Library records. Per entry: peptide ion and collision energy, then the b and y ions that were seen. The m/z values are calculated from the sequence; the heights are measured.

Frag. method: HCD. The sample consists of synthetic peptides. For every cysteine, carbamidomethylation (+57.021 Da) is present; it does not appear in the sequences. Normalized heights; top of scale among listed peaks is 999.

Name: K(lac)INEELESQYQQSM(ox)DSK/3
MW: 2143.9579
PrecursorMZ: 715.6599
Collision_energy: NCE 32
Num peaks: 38
147.11 400 y1
175.09 6 y3^2
234.14 510 y2
248.61 14 y4^2
292.12 169 y5^2
314.21 265 b2
343.67 105 b5^2
349.17 220 y3
356.15 5 y6^2
400.21 78 b6^2
420.18 151 y7^2
428.25 190 b3
464.73 76 b7^2
496.21 222 y4
501.71 26 y8^2
508.25 322 b8^2
557.29 310 b4
565.74 9 y9^2
572.28 77 b9^2
583.24 905 y5
609.26 92 y10^2
653.81 11 b10^2
686.34 999 b5
711.30 576 y6
717.84 10 b11^2
799.42 334 b6
825.39 29 b13^2
839.36 220 y7
928.46 272 b7
1002.42 569 y8
1015.49 58 b8
1130.48 10 y9
1143.55 123 b9
1217.51 174 y10
1306.62 23 b10
1346.55 22 y11
1434.67 32 b11
1588.68 9 y13

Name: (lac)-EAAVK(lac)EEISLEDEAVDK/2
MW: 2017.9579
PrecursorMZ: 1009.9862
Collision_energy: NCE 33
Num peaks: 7
147.11 493 y1
262.14 999 y2
361.21 676 y3
772.37 70 b6
805.36 110 y7
1005.47 99 y9
1576.76 99 y13

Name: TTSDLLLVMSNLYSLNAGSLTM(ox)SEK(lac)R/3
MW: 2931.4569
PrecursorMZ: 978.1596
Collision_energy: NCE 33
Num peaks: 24
175.12 268 y1
203.10 142 b2
375.24 311 y2
405.16 285 b4
420.20 43 y6^2
504.28 95 y3
518.25 235 b5
591.31 332 y4
631.33 322 b6
738.35 245 y5
744.41 264 b7
839.39 716 y6
843.48 162 b8
952.48 273 y7
974.52 59 b9
1039.51 333 y8
1096.53 999 y9
1167.57 497 y10
1175.60 64 b11
1281.61 643 y11
1288.68 151 b12
1394.69 212 y12
1481.73 313 y13
1644.79 134 y14

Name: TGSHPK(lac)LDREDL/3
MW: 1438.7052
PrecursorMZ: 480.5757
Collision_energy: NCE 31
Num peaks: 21
132.10 57 y1
159.08 176 b2
192.09 37 b4^2
247.13 107 y2
340.67 12 b6^2
383.17 135 b4
397.21 98 b7^2
480.75 609 y7^2
529.28 845 y8^2
532.27 90 y4
532.78 88 b9^2
597.30 30 b10^2
597.81 257 y9^2
641.33 170 y10^2
647.30 276 y5
654.81 328 b11^2
669.84 999 y11^2
680.34 55 b6
960.50 75 y7
1057.55 721 y8
1194.61 20 y9

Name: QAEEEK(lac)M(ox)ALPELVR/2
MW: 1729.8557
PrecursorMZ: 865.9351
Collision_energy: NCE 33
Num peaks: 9
175.12 246 y1
274.19 69 y2
387.27 95 y3
587.23 41 b5
613.37 999 y5
726.45 197 y6
797.49 284 y7
944.52 182 y8
1144.64 78 y9

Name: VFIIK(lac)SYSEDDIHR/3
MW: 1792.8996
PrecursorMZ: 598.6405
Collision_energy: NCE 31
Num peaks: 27
156.59 20 y2^2
175.12 979 y1
213.13 43 y3^2
247.14 999 b2
312.18 200 y2
328.16 62 y5^2
360.23 291 b3
392.68 12 y6^2
425.26 252 y3
436.20 48 y7^2
517.73 72 y8^2
540.29 109 y4
561.25 47 y9^2
655.32 218 y5
661.30 511 y10^2
673.43 36 b5
685.33 9 b11^2
717.85 152 y11^2
760.46 45 b6
774.39 115 y12^2
784.36 231 y6
847.92 7 y13^2
871.39 645 y7
1034.45 315 y8
1121.49 915 y9
1321.60 289 y10
1434.69 4 y11